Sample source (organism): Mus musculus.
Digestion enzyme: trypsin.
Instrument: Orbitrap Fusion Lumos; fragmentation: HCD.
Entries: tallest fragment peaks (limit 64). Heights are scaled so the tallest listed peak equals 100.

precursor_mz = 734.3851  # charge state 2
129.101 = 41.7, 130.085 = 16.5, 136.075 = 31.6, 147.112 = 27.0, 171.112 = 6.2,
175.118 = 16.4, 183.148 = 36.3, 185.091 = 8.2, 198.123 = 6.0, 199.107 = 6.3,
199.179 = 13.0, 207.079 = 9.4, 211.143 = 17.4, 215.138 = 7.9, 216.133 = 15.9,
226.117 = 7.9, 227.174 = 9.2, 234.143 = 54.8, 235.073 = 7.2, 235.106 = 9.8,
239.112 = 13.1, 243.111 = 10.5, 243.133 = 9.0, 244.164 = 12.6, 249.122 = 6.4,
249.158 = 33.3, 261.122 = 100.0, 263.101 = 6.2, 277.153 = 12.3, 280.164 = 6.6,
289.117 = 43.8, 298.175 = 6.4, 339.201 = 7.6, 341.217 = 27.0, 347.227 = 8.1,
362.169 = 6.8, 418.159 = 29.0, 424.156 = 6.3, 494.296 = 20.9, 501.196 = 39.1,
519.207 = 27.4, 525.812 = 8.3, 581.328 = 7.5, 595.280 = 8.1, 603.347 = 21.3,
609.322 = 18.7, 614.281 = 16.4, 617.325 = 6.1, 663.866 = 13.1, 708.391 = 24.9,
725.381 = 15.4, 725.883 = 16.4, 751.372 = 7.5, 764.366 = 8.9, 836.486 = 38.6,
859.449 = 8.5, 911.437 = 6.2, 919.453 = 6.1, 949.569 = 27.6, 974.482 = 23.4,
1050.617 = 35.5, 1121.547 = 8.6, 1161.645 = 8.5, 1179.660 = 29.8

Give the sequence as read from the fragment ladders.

Given a precursor m/z of 734.3851 and a charge of 2+, the neutral mass equals 1466.756 Da.

y ladder from the C-terminus, baseline water + proton = 19.018:
y1 147.112: +128.094 = K
y2 234.143: +87.031 = S
y3 347.227: +113.084 = L/I
y4 494.296: +147.069 = F
y5 609.322: +115.026 = D
y6 708.391: +99.069 = V
y7 836.486: +128.095 = K
y8 949.569: +113.083 = L/I
y9 1050.617: +101.048 = T
y10 1179.660: +129.043 = E
Subtracting the last y ion from MH+: 288.10 = a gap that could be C(+57.02) + Q

b ions, from the N-terminus, starting at a proton (1.007):
b2 289.117: +288.110 = a gap that could be C(+57.02) + K
b3 418.159: +129.042 = E
b4 519.207: +101.048 = T
b? 859.449: +340.242 = unidentified residues
b? 974.482: +115.033 = D
b? 1121.547: +147.065 = F
Mass difference, last b ion to MH+ minus H2O: 328.21 = unidentified residues

What the steps support is [288.110]ETLKVDFLSK; they leave the rest open. Read L as L or I.

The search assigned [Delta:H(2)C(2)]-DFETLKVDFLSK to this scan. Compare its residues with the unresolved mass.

The gap of 288.110 is [Delta:H(2)C(2)]-DF, calculated 288.111.
Its calculated mass is 1466.766 Da, and the precursor gives 1466.756.

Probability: 90%
What each peak is:
  261.122 a2
  234.143 y2
  289.117 b2
  129.101 y1-H2O
  501.196 b4-H2O
  836.486 y7
  1050.617 y9
  1179.660 y10
  418.159 b3
  949.569 y8
  519.207 b4
  147.112 y1
  708.391 y6
  974.482 b8
  494.296 y4
  609.322 y5
  130.085 y1-NH3
  725.883 parent-H2O++ isotope
  614.281 b5-H2O
  216.133 y2-H2O
  725.381 parent-H2O++
  663.866 y11++
  235.106 int(DF-CO)
  1121.547 b9
  859.449 b7
  1161.645 y10-H2O
  525.812 y9++
  347.227 y3
  215.138 int(TL)
  581.328 y10-H2O++
  362.169 int(VDF)
  263.101 int(DF)